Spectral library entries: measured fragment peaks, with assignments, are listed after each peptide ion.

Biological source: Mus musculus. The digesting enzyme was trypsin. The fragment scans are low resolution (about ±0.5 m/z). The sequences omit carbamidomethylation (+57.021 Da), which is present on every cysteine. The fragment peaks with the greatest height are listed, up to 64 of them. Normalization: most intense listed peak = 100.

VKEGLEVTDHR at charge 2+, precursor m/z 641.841
- mz=971.57 | intensity=100 | label=b9
- mz=442.26 | intensity=70
- mz=312.16 | intensity=69 | label=y2
- mz=632.95 | intensity=68 | label=precursor-H2O++
- mz=972.53 | intensity=40 | label=b9 isotope
- mz=624.29 | intensity=30
- mz=1055.54 | intensity=29 | label=y9
- mz=756.42 | intensity=24 | label=y6
- mz=528.24 | intensity=24 | label=y4
- mz=926.51 | intensity=20 | label=y8
- mz=627.34 | intensity=17 | label=y5
- mz=607.37 | intensity=15
- mz=592.47 | intensity=15 | label=y10++
- mz=1056.56 | intensity=14 | label=y9 isotope
- mz=255.13 | intensity=12
- mz=755.53 | intensity=11 | label=b7
- mz=527.42 | intensity=11 | label=b5
- mz=313.17 | intensity=10
- mz=528.98 | intensity=10
- mz=519.54 | intensity=9 | label=y9-H2O++
- mz=927.57 | intensity=9 | label=y8 isotope
- mz=357.21 | intensity=7 | label=b3
- mz=628.39 | intensity=7
- mz=625.42 | intensity=6
- mz=656.48 | intensity=6 | label=b6
- mz=757.42 | intensity=6 | label=y6 isotope
- mz=294.16 | intensity=6 | label=y2-H2O
- mz=272.25 | intensity=6
- mz=1108.64 | intensity=5 | label=b10
- mz=633.84 | intensity=5
- mz=953.52 | intensity=5 | label=b9-H2O
- mz=1037.52 | intensity=5 | label=y9-H2O
- mz=588.97 | intensity=4
- mz=623.17 | intensity=4
- mz=228.15 | intensity=4 | label=b2
- mz=738.41 | intensity=4
- mz=1109.67 | intensity=4 | label=b10 isotope
- mz=619.65 | intensity=3
- mz=872.49 | intensity=3
- mz=869.57 | intensity=3 | label=y7
- mz=590.10 | intensity=3
- mz=856.51 | intensity=3 | label=b8
- mz=286.18 | intensity=3
- mz=510.08 | intensity=3
- mz=544.32 | intensity=3
- mz=456.28 | intensity=3
- mz=601.64 | intensity=3
- mz=618.57 | intensity=3
- mz=563.50 | intensity=3
- mz=606.32 | intensity=3
- mz=583.71 | intensity=3
- mz=427.30 | intensity=3 | label=y3
- mz=909.62 | intensity=2
- mz=343.18 | intensity=2
- mz=428.36 | intensity=2
- mz=610.33 | intensity=2 | label=y5-NH3
- mz=612.33 | intensity=2
- mz=600.59 | intensity=2
- mz=873.48 | intensity=2
- mz=585.22 | intensity=2
- mz=870.55 | intensity=2 | label=y7 isotope
- mz=440.23 | intensity=2
- mz=602.62 | intensity=2
- mz=530.71 | intensity=2
Match probability: 0.99

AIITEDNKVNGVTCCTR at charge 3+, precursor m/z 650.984
- mz=633.11 | intensity=100
- mz=633.96 | intensity=93
- mz=884.17 | intensity=60 | label=y15++
- mz=536.98 | intensity=57
- mz=827.75 | intensity=56 | label=y14++
- mz=641.97 | intensity=46
- mz=590.06 | intensity=38
- mz=697.35 | intensity=37 | label=y5
- mz=639.52 | intensity=31
- mz=538.07 | intensity=29
- mz=631.20 | intensity=25
- mz=583.95 | intensity=25
- mz=578.35 | intensity=24 | label=b11++
- mz=596.10 | intensity=22 | label=y4
- mz=605.09 | intensity=22
- mz=619.04 | intensity=22
- mz=627.97 | intensity=22
- mz=885.15 | intensity=22
- mz=620.46 | intensity=21
- mz=642.92 | intensity=20
- mz=557.93 | intensity=19
- mz=587.29 | intensity=18
- mz=607.09 | intensity=18
- mz=536.10 | intensity=18
- mz=605.94 | intensity=18
- mz=628.97 | intensity=17
- mz=712.71 | intensity=17
- mz=828.50 | intensity=16
- mz=818.63 | intensity=15
- mz=876.09 | intensity=15
- mz=875.18 | intensity=15
- mz=555.05 | intensity=14
- mz=592.08 | intensity=14
- mz=634.75 | intensity=14
- mz=635.76 | intensity=14
- mz=550.20 | intensity=14
- mz=614.47 | intensity=14
- mz=617.17 | intensity=14
- mz=630.00 | intensity=14
- mz=519.16 | intensity=13
- mz=882.48 | intensity=13
- mz=594.13 | intensity=13
- mz=557.02 | intensity=13
- mz=698.34 | intensity=12 | label=y5 isotope
- mz=597.14 | intensity=12
- mz=349.31 | intensity=12
- mz=570.44 | intensity=12
- mz=625.76 | intensity=12
- mz=637.27 | intensity=11
- mz=552.92 | intensity=11
- mz=640.49 | intensity=11
- mz=486.22 | intensity=11
- mz=616.44 | intensity=11
- mz=611.11 | intensity=11
- mz=574.93 | intensity=11
- mz=589.31 | intensity=11
- mz=423.09 | intensity=11
- mz=585.02 | intensity=11
- mz=464.00 | intensity=11
- mz=674.04 | intensity=10
- mz=562.21 | intensity=10
- mz=615.31 | intensity=10
- mz=600.38 | intensity=10
- mz=561.40 | intensity=10
Match probability: 0.98